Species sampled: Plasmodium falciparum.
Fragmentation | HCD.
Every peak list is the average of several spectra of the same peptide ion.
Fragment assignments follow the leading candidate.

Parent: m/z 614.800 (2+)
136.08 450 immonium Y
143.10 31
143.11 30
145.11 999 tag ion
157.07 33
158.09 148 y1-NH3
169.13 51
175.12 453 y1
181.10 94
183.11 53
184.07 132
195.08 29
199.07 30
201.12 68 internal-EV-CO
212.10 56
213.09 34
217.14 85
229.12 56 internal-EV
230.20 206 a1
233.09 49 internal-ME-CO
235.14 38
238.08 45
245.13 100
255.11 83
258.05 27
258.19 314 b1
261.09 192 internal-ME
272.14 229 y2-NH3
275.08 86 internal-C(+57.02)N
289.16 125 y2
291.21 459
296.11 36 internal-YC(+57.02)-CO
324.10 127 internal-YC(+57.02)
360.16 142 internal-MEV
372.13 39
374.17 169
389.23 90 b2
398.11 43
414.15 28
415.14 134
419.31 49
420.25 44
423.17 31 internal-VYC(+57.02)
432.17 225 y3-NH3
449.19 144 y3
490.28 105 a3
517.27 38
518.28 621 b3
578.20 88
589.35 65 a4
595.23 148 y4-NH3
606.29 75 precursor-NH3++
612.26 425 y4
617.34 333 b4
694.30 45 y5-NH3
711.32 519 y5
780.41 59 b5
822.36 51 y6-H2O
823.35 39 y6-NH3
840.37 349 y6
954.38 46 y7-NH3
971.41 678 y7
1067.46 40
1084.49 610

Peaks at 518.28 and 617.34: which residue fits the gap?
The step is 99.06; valine (V) has residue mass 99.07 and matches it.

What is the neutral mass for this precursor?
Multiplying (m/z − 1.00728) by 2 gives a neutral mass of 1227.585 Da.

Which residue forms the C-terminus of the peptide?
R (arginine).

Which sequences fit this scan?
* (+144.10)-LMEVYC(+57.02)NR - confident

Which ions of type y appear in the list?
y1, y2, y3, y4, y5, y6 and y7.

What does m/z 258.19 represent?
m/z 258.19 represents b1, namely the first residue (L), charge 1+.